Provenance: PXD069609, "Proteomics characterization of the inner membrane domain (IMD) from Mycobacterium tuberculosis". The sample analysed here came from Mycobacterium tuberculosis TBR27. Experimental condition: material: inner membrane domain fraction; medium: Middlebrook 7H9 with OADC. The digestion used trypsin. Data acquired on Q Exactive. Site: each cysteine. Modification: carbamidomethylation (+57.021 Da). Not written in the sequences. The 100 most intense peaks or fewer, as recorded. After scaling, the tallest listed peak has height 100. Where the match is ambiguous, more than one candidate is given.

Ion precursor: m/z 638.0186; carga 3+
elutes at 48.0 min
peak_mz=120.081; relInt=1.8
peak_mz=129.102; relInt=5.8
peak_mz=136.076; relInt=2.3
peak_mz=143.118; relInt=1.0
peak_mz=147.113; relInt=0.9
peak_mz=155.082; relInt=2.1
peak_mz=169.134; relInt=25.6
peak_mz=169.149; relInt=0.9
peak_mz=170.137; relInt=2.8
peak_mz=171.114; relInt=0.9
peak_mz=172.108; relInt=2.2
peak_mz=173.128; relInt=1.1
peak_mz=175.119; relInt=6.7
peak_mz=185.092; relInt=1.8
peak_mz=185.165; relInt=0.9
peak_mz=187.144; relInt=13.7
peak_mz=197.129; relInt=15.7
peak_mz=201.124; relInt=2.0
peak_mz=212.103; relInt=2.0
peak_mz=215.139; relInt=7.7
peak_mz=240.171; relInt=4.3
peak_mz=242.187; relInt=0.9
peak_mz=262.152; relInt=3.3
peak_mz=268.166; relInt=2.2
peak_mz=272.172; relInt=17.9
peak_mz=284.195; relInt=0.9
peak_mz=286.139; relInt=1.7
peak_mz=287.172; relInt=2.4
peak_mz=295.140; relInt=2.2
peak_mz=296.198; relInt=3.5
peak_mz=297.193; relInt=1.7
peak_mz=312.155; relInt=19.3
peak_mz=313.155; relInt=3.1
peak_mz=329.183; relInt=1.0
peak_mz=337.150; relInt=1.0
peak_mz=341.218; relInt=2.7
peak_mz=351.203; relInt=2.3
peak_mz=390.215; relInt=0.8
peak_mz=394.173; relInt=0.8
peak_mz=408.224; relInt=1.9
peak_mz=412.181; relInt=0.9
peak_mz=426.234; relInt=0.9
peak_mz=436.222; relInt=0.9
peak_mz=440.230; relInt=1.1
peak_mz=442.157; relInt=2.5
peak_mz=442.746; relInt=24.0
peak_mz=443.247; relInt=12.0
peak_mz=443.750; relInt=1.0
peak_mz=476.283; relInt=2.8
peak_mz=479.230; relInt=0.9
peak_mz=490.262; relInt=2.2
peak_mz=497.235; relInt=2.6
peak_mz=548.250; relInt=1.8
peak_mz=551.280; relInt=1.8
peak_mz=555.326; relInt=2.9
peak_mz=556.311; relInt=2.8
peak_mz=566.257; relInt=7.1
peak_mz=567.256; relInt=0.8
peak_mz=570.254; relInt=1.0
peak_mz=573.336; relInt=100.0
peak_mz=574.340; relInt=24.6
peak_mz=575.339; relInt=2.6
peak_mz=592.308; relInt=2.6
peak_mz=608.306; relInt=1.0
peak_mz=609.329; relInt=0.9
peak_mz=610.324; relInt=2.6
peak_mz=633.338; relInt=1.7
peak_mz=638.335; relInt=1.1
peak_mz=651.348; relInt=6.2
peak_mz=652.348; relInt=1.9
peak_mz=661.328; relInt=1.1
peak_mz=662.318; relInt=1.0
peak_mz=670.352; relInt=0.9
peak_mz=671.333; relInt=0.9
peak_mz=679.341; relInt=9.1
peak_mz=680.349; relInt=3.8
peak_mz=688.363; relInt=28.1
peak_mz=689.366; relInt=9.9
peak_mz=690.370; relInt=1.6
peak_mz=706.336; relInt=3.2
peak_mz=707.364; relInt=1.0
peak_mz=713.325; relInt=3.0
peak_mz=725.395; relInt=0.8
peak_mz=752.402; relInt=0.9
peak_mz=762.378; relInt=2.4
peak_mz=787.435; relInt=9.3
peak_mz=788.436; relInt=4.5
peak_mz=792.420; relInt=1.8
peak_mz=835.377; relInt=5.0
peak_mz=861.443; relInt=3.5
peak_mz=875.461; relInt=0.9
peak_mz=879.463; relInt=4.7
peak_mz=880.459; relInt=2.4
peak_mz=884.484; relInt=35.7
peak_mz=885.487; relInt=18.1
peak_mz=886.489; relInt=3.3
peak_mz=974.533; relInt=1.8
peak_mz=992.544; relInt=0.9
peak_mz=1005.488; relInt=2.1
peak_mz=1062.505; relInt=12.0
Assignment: ITVSTTTGPGIPVDPSITR
Probability: 90%
PTMs: none
Error: +1.4 ppm
Matched intensity: 66%
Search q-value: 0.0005
Taxon: Mycobacterium tuberculosis
Residues the ladder does not order: I1-T2, V3-I11, S16-T18
Marked peaks:
143.118: GI-CO internal
155.082: GP internal
171.114: GI internal
173.128: TV-CO internal
175.119: y1+
185.092: PS internal
187.144: a2+
197.129: b2-H2O+
201.124: TV internal
212.103: GPG internal
215.139: b2+
268.166: PGI internal
287.172: y5++
296.198: b3-H2O+
312.155: PVD internal
313.155: TGPG internal
442.746: y8++
443.247: y8++ isotope
443.750: y8++ 2nd isotope
476.283: y4+
555.326: y5-H2O+
556.311: y5-NH3+
573.336: y5+
574.340: y5+ isotope
575.339: y5+ 2nd isotope
609.329: PVDPSI internal
670.352: y6-H2O+
671.333: y6-NH3+
688.363: y6+
689.366: y6+ isotope
690.370: y6+ 2nd isotope
787.435: y7+
788.436: y7+ isotope
884.484: y8+
885.487: y8+ isotope
886.489: y8+ 2nd isotope